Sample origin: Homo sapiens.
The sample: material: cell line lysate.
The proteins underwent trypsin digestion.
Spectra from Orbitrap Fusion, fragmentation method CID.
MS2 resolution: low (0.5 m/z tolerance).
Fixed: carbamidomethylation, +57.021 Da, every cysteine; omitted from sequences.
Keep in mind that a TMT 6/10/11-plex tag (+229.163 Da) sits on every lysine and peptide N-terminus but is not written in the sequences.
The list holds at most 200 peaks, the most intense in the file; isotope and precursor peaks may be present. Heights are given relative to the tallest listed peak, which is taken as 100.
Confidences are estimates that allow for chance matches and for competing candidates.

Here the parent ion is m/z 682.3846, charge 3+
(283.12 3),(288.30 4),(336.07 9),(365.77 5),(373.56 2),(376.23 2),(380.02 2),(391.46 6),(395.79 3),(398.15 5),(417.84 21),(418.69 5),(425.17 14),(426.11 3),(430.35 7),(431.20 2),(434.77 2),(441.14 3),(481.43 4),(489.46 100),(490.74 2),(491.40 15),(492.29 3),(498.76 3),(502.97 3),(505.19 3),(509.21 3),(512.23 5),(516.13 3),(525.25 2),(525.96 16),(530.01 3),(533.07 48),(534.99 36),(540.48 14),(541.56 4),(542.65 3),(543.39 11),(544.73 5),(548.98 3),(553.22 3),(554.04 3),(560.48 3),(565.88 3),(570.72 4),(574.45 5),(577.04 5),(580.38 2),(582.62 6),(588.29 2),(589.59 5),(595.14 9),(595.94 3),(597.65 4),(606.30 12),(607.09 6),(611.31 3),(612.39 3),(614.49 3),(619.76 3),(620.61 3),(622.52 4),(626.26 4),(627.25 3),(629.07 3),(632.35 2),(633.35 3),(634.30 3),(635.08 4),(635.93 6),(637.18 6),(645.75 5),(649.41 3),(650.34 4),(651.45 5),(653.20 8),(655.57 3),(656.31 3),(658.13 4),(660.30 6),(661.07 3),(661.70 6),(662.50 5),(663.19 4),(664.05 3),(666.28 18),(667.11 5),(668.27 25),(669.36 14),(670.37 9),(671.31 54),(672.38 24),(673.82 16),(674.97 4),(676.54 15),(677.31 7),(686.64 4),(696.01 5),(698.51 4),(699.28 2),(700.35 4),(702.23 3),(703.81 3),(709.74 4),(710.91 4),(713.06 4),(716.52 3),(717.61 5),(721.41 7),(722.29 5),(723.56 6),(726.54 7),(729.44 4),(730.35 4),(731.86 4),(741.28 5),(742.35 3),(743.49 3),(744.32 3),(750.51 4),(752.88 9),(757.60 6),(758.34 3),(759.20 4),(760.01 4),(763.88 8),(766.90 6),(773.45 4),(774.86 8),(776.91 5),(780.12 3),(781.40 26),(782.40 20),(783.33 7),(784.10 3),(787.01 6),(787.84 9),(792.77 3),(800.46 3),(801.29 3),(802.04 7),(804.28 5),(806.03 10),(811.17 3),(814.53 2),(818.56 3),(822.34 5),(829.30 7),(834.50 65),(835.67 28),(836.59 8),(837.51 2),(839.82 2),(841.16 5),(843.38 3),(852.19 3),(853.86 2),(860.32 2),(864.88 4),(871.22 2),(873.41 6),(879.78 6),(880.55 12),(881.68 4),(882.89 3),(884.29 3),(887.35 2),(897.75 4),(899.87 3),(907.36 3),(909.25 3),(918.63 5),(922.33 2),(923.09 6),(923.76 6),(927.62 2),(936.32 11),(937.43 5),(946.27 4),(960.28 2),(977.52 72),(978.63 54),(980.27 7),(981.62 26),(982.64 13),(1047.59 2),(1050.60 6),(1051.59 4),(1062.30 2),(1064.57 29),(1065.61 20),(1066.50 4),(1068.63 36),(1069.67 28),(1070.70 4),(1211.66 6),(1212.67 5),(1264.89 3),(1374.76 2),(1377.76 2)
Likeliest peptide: SLIQYFSPVIQDHLR
Match confidence: 0.99
Modified residues: only the fixed ones
Molecular formula: C92[13C]4H150N23[15N]O25
Monoisotopic mass: 2044.1309 Da
Mass error: +0.5 ppm
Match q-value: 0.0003
Residues the ladder does not order: S1-L2, H13-L14
Interpreted peaks: [(489.46, "y8 2+"), (977.52, "y8"), (834.50, "b5"), (671.31, "b4"), (978.63, "y8 iso1"), (533.07, "y9 2+"), (534.99, "b7 2+"), (1068.63, "b7"), (1064.57, "y9"), (1069.67, "b7 iso1"), (835.67, "b5 iso1"), (781.40, "y6"), (981.62, "b6"), (668.27, "y5"), (672.38, "b4 iso1"), (417.84, "b5 2+"), (1065.61, "y9 iso1"), (525.96, "b7-H2O 2+"), (491.40, "b6 2+"), (676.54, "prec-H2O 3+"), (540.48, "y4"), (669.36, "y5 iso1"), (425.17, "y3"), (982.64, "b6 iso1"), (606.30, "y10 2+"), (880.55, "y7"), (543.39, "b3"), (936.32, "b14 2+"), (430.35, "b2"), (1211.66, "y10"), (1212.67, "y10 iso1"), (881.68, "y7 iso1"), (541.56, "y4 iso1"), (426.11, "y3 iso1"), (1374.76, "y11"), (1377.76, "b10"), (431.20, "b2 iso1")]